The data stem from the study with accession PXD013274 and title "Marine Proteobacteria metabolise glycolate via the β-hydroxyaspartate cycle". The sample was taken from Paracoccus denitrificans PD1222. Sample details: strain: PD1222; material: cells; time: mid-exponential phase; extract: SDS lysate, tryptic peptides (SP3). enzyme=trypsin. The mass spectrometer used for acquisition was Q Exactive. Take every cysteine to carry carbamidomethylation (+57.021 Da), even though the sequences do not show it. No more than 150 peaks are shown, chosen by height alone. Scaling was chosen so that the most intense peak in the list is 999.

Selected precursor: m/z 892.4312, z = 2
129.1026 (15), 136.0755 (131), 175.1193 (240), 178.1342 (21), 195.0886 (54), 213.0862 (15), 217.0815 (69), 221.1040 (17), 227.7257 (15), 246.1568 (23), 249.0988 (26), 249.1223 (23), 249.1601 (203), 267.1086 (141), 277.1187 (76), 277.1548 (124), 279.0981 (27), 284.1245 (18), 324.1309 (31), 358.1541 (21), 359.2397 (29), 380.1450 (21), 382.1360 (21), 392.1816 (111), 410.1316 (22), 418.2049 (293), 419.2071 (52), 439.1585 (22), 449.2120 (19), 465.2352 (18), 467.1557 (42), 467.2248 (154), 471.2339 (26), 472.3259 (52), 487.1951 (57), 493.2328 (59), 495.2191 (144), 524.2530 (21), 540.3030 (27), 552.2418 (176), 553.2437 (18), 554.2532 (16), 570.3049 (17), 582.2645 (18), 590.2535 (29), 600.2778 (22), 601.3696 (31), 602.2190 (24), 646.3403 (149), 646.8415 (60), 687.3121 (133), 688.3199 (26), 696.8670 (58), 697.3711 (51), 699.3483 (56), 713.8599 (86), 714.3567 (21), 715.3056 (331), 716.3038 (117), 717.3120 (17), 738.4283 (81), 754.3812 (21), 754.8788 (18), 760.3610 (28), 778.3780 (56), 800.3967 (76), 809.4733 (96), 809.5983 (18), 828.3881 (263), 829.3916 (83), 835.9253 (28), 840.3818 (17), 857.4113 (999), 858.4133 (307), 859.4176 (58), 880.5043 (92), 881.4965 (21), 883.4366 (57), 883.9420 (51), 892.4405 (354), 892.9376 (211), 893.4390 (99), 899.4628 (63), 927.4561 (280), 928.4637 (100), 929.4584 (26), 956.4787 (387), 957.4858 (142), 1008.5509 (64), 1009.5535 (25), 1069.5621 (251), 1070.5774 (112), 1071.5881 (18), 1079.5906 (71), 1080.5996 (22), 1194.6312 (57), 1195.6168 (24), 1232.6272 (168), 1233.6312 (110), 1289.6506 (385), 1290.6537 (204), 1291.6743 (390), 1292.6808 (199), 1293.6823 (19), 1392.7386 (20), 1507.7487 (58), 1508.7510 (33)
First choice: LDEHGYIVPGLGDAGDR
Certainty: 99%
Next best: none
Modifications: none
Calculated mass: 1782.8537 Da
Error: -3.3 ppm
Intensity explained: 73%
Bond coverage: 11 of 16
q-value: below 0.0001
From protein: Uracil phosphoribosyltransferase (upp, A1B467)
Taxon: Paracoccus denitrificans
Stretches of unproven order: L1-D2, G10-L11, G12-D13, A14-D16
Fragment annotation:
mz,ion
175.1193,y1
418.2049,y4
590.2535,y6
760.3610,y8
857.4113,y9
956.4787,y10
1069.5621,y11
1232.6272,y12
1289.6506,y13
713.8599,y14^2
778.3780,y15^2
495.2191,b4
552.2418,b5
715.3056,b6
828.3881,b7
927.4561,b8
840.3818,y9-NH3
467.2248,a4
687.3121,a6
800.3967,a7
899.4628,a8
883.4366,prec-H2O^2
892.4405,prec^2
195.0886,HG internal
249.0988,EH-H2O internal
249.1601,YI-CO internal
267.1086,EH internal
277.1548,YI internal
324.1309,EHG internal
358.1541,HGY internal
382.1360,DEH internal
439.1585,DEHG internal
471.2339,HGYI internal
487.1951,EHGY internal
136.0755,Imm-Y
419.2071,y4 13C
553.2437,b5 13C
688.3199,a6 13C
714.3567,y14^2 13C
716.3038,b6 13C
717.3120,b6 13C2
829.3916,b7 13C
858.4133,y9 13C
859.4176,y9 13C2
883.9420,prec-H2O^2 13C
892.9376,prec^2 13C
893.4390,prec^2 13C2
928.4637,b8 13C
957.4858,y10 13C
1233.6312,y12 13C
1290.6537,y13 13C